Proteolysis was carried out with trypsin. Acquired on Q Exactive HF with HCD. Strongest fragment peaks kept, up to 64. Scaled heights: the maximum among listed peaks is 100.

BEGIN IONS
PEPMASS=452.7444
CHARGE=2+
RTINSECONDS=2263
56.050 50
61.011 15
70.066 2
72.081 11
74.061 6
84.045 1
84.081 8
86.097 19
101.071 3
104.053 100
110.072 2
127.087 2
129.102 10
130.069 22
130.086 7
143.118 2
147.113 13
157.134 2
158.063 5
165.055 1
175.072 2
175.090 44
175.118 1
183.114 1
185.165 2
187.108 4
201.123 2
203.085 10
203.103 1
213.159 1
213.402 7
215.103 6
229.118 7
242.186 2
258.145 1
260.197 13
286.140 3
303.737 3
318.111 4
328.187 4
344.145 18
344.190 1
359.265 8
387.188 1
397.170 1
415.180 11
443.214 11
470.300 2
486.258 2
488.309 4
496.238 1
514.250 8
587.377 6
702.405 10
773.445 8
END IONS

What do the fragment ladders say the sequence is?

Precursor m/z 452.7444 at 2+ works out to 903.474 Da neutral mass.

y ions: C-terminus first, starting mass water plus a proton (19.018):
y1 147.113: +128.095 = K
y2 260.197: +113.084 = L/I
y3 359.265: +99.068 = V
y4 488.309: +129.044 = E
y5 587.377: +99.068 = V
y6 702.405: +115.028 = D
y7 773.445: +71.040 = A
The last y ion falls 131.04 short of MH+, which corresponds to M

We read the b series from the N-terminus, starting from a proton (1.007):
b2 203.085: +202.078 = maybe A + M, or C + V, or D + S, or T + T; order not shown
b3 318.111: +115.026 = D

This spectrum was matched to MADVEVIK, which has a computed mass of 903.474 Da. Caveat: nothing in these steps tells L from I.

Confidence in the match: very strong
Peak labels: 104.053 -> imm(M), 175.090 -> a2, 86.097 -> imm(L/I), 344.145 -> int DVE, 147.113 -> y1, 260.197 -> y2, 72.081 -> imm(V), 415.180 -> int ADVE, 443.214 -> int DVEV, 129.102 -> y1-H2O, 203.085 -> b2, 702.405 -> y6, 359.265 -> y3, 84.081 -> imm(K-NH3), 773.445 -> y7, 229.118 -> int VE, 130.086 -> y1-NH3, 215.103 -> int DV, 587.377 -> y5, 318.111 -> b3, 328.187 -> int VEV, 187.108 -> int DV-CO, 488.309 -> y4, 286.140 -> int ADV, 470.300 -> y4-H2O, 242.186 -> y2-H2O, 185.165 -> int VI-CO, 201.123 -> int VE-CO, 84.045 -> imm(E-H2O), 213.159 -> int VI